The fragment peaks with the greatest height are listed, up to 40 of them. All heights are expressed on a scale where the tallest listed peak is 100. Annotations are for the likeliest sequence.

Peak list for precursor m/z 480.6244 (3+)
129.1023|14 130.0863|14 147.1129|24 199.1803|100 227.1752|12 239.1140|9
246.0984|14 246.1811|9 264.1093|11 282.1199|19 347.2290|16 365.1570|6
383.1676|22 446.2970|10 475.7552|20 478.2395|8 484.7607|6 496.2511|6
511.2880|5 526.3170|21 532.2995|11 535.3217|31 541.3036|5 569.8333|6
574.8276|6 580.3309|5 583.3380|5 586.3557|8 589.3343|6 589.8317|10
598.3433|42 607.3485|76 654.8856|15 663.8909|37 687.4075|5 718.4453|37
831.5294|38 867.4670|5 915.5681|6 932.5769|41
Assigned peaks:
129.10 → y1-H2O
130.09 → y1-NH3
147.11 → y1
199.18 → a2
227.18 → b2
239.11 → int(HT)
246.18 → y2
264.11 → int(GSH-H2O)
282.12 → int(GSH)
347.23 → y3
383.17 → int(GSHT)
446.30 → y4
526.32 → y9-H2O++
535.32 → y9++
569.83 → y10-H2O++
589.33 → b11-NH3++
598.34 → y11-H2O++
607.35 → y11++
654.89 → y12-H2O++
663.89 → y12++
718.45 → y6
831.53 → y7
932.58 → y8
Proposed peptide: LIGSHTISK(cam)VTVK
Est. probability: 75%
Next best: something else [25%]
Precursor neutral mass: 1438.851 Da

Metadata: The proteins had been digested by trypsin. MS instrument: Orbitrap Exploris 480 | fragmentation: HCD.